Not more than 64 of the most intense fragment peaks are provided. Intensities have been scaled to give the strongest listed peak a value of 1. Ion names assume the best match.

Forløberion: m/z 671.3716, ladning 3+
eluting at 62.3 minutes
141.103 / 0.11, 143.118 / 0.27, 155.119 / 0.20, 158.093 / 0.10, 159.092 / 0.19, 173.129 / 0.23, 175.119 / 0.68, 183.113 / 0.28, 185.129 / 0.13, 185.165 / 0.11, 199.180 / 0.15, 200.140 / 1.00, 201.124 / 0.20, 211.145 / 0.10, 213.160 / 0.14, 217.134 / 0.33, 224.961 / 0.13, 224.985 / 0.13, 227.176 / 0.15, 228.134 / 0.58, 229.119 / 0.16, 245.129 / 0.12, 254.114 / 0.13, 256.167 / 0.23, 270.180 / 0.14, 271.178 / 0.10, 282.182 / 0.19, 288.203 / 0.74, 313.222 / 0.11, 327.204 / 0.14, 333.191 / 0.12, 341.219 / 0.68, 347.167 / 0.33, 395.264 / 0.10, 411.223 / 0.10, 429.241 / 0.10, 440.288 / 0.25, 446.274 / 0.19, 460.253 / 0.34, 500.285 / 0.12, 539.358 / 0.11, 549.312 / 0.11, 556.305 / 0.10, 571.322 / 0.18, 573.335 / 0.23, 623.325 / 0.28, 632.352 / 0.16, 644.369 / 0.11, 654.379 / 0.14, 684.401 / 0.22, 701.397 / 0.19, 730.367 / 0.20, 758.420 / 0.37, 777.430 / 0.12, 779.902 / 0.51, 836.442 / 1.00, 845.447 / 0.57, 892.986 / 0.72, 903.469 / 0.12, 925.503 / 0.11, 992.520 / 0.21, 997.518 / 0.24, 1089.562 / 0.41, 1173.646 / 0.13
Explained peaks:
175.12: y1 +R
333.19: y3 +SA
446.27: y4 +L
632.35: y5 +W
903.47: y8 +EAA
623.33: y11 2+ +RAD
730.37: y13 2+ +VD
779.90: y14 2+ +V
836.44: y15 2+ +L
892.99: y16 2+ +L
228.13: b2 +NL
341.22: b3 +L
158.09: y1-NH3
429.24: y4-NH3
200.14: a2
313.22: a3
173.13: internal-LS-CO
183.11: internal-LS-H2O
185.17: internal-LV-CO
199.18: internal-LL-CO
201.12: internal-LS
213.16: internal-LV
227.18: internal-LL
159.09: immonium W
Putative peptide: NLLLVVDRADEAAWLSAR (99%)
Formula: C89H146N26O27; Calculated mass: 2011.0851 Da; From protein: Large ribosomal subunit protein uL4 (rplD, A0ABY6IA68); Location: 151-168

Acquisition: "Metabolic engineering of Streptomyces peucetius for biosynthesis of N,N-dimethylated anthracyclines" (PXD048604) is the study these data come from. The sample was taken from Streptomyces peucetius subsp. caesius. Digestion protease: trypsin. The spectra come from Q Exactive HF, and fragmentation was by HCD.